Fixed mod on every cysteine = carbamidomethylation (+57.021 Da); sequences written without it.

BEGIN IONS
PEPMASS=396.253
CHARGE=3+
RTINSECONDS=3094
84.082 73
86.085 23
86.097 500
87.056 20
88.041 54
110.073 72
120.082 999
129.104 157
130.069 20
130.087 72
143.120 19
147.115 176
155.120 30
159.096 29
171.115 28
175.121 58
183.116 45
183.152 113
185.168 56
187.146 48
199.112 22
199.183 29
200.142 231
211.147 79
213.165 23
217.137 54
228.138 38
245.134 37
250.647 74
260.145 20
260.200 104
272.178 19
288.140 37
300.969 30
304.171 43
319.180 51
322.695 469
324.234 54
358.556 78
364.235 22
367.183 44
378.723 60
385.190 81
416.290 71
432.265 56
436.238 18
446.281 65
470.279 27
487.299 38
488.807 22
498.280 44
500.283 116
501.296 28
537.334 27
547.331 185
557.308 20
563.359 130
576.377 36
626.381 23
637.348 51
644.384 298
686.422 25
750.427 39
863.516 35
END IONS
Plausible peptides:
1. IPIIIHPIDR | 90%
Modified residues: none; Molecular formula: C56H95N15O13; Explained intensity: 27%; Bonds covered: 7 of 9; Protein match: Mitochondrial fission process protein 1 (MTFP1, Q9UDX5); Species: Homo sapiens; Precursor neutral mass: 1185.737 Da; Order not shown by the fragments: P7-D9
Interpreted peaks: y1 = 175.121; y4 = 500.283; y4++ = 250.647; y5 = 637.348; y5++ = 319.180; y6 = 750.427; y7 = 863.516; y7++ = 432.265; y8++ = 488.807; y9++ = 537.334; y9+++ = 358.556; b2 = 211.147; b3 = 324.234; a2 = 183.152; internal IIH = 364.235; Imm-L/I = 86.097; Imm-D = 88.041; Imm-H = 110.073

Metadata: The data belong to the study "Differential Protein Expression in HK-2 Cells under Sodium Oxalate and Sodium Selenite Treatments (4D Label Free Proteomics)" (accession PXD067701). Source organism: Homo sapiens. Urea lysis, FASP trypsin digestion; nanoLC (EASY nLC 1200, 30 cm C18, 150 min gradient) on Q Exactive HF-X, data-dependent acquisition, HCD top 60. Conditions of this sample: strain: HK-2; material: cells; treatment: sodium oxalate. Proteins were cut into peptides with trypsin. The spectra were recorded with HCD fragmentation.